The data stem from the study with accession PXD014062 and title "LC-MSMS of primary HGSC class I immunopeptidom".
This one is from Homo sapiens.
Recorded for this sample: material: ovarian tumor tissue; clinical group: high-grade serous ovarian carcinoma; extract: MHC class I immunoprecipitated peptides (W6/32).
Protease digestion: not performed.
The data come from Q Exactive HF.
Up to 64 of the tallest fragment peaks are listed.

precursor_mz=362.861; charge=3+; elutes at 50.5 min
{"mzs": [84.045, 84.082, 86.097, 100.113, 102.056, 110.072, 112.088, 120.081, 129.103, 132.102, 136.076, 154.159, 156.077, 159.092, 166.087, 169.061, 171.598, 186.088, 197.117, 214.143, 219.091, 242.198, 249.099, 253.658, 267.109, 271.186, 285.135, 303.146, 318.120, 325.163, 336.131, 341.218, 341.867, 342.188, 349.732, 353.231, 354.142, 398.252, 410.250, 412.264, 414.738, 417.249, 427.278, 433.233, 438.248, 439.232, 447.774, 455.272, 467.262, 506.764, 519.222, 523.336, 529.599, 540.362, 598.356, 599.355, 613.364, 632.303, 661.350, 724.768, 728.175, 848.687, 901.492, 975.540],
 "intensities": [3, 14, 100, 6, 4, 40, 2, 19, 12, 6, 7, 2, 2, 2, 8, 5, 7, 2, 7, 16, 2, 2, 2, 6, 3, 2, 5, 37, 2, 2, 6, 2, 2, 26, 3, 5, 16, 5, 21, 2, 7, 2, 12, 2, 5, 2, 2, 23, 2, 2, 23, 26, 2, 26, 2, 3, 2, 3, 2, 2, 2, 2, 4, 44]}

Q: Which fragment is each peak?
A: immonium E-H2O 84.045, immonium L/I 86.097, immonium E 102.056, immonium H 110.072, immonium R-NH3 112.088, immonium F 120.081, y1 166.087, b2-NH3 169.061, b3^2 171.598, b2 186.088, internal EH-H2O 249.099, internal EH 267.109, y2-H2O 285.135, y2 303.146, b3-NH3 325.163, internal SEH-H2O 336.131, b3 342.188, internal SEH 354.142, internal QRI 398.252, a4 427.278, b4-NH3 438.248, b4 455.272, y8-NH3^2 506.764, y4 519.222, y5 632.303, y7 901.492

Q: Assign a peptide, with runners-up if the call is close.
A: GQRIISEHF
Posterior probability: 0.99
Close rivals: -